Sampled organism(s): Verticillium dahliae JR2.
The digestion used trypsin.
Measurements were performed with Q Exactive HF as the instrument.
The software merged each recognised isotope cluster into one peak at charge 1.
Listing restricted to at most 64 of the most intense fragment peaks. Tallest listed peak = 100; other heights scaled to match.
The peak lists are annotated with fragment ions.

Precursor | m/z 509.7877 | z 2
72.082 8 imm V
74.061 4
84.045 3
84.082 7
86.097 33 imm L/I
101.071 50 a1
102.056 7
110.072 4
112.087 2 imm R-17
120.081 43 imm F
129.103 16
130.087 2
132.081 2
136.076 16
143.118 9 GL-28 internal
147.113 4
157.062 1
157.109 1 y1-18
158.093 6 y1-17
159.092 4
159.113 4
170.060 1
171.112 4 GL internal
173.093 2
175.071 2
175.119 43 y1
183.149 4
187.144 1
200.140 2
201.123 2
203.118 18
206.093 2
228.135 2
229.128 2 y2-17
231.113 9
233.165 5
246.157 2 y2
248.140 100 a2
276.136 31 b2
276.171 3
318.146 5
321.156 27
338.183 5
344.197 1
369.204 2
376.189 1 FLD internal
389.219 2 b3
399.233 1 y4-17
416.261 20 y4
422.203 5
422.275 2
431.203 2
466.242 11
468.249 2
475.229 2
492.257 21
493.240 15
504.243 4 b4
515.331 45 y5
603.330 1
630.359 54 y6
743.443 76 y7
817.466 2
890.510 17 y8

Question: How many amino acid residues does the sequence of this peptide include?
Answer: Its length is 9 residues.

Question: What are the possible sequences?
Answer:
1) [Carbamidomethyl]-AFLDVGLAR, 85%
2) none of these, 15%

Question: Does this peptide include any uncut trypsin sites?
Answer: None were missed.

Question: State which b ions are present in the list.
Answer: b2, b3 and b4.